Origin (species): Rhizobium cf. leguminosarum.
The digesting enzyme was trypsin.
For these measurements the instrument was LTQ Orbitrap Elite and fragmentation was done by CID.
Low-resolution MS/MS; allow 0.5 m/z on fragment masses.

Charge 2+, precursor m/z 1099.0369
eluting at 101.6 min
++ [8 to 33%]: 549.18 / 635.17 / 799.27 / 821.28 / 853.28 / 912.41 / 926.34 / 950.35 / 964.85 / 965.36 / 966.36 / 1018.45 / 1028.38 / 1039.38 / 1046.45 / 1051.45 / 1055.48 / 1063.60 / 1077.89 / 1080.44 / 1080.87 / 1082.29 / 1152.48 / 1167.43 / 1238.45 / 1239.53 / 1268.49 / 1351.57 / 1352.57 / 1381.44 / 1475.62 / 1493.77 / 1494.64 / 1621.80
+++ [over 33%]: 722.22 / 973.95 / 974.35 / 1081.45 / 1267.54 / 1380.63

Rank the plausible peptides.
SYPDLQLLDTTEVSSEMLR
Conf.: 0.99
Alternative assignments: none in contention

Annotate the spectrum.
| m/z | ion |
|---|---|
| 635.17 | y5 |
| 722.22 | y6 |
| 799.27 | b7-H2O |
| 821.28 | y7 |
| 912.41 | b8-H2O |
| 950.35 | y8 |
| 973.95 | y17^2+ |
| 1028.38 | b9-NH3 |
| 1046.45 | y18-H2O^2+ |
| 1051.45 | y9 |
| 1055.48 | y18^2+ |
| 1152.48 | y10 |
| 1267.54 | y11 |
| 1268.49 | y11 isotope |
| 1380.63 | y12 |
| 1381.44 | y12 isotope |
| 1475.62 | b13 |
| 1493.77 | y13 |
| 1494.64 | y13 isotope |
| 1621.80 | y14 |

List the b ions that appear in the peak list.
b13.

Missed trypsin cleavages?
There are none.